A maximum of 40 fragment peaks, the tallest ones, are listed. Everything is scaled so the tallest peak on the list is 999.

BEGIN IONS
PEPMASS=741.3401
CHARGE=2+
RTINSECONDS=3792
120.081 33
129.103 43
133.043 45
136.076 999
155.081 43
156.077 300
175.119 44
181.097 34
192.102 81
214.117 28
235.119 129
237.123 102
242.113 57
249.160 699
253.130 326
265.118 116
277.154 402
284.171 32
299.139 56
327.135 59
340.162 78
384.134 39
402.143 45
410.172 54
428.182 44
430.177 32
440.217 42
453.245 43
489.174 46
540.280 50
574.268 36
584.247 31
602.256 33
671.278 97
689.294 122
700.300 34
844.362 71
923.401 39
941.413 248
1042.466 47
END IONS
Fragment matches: [(156.077, "y1 +H"), (253.130, "y2 +P"), (340.162, "y3 +S"), (453.245, "y4 +L"), (540.280, "y5 +S"), (844.362, "y8 +GSC(+57.02)"), (941.413, "y9 +P"), (1042.466, "y10 +T"), (277.154, "b2 +LY"), (440.217, "b3 +Y"), (235.119, "y2-18"), (923.401, "y9-18"), (249.160, "a2"), (155.081, "internal PG"), (237.123, "internal YT-28"), (242.113, "internal PGS"), (265.118, "internal YT"), (299.139, "internal YY-28"), (327.135, "internal YY"), (402.143, "internal PGSC(+57.02)"), (410.172, "internal YYT-18"), (428.182, "internal YYT"), (489.174, "internal PGSC(+57.02)S"), (602.256, "internal PGSC(+57.02)SL"), (133.043, "C(cam) immonium"), (136.076, "Y immonium")]
Call: LYYTPGSC(+57.02)SLSPH (almost certain)
Chemical formula: C66H96N16O21S
Mass error: -0.0 ppm
Cleavages seen: 9 of 12
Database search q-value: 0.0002
Precursor neutral mass: 1480.666 Da
Peptide ends: one end was not made by the enzyme
Order not fixed by the main ion series: L1-Y2, G6-C8

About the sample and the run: The study's record names Candida albicans and Proteus mirabilis HI4320. Sample details: strain: HI4320; medium: KBM cell culture medium; treatment: none (unconditioned medium); time: 5 h. Proteins were subjected to digestion with trypsin. Instrument | Q Exactive HF.